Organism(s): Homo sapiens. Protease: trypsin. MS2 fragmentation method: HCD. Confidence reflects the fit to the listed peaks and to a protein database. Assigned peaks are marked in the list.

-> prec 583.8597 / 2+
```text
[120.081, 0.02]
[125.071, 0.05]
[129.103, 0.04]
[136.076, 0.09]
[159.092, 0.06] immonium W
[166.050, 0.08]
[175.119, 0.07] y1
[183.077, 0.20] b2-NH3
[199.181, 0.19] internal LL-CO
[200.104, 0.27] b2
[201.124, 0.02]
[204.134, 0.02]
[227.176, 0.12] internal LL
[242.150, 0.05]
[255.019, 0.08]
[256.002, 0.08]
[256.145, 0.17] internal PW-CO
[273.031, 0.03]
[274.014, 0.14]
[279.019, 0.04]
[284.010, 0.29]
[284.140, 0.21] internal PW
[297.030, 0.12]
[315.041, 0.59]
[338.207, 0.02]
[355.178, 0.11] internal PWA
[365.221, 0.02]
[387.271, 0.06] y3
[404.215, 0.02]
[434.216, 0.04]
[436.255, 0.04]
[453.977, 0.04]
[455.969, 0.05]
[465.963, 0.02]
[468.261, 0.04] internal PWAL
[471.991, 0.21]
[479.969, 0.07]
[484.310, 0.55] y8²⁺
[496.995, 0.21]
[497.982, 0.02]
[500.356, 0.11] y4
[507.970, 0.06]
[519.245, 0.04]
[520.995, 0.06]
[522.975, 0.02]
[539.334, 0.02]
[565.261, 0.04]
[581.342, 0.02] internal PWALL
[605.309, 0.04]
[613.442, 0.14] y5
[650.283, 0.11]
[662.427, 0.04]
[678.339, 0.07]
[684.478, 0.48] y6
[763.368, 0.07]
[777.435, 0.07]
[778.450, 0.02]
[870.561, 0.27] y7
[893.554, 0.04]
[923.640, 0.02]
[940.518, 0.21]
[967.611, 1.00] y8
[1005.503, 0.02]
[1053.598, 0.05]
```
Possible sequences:
  AQPWALLLVR - high
Chemical formula: C56H91N15O12; Monoisotopic mass: 1165.6972 Da; Error: +6.6 ppm; From protein: Integral membrane protein GPR137 (GPR137, Q96N19); Residues: 166-175; Species: Homo sapiens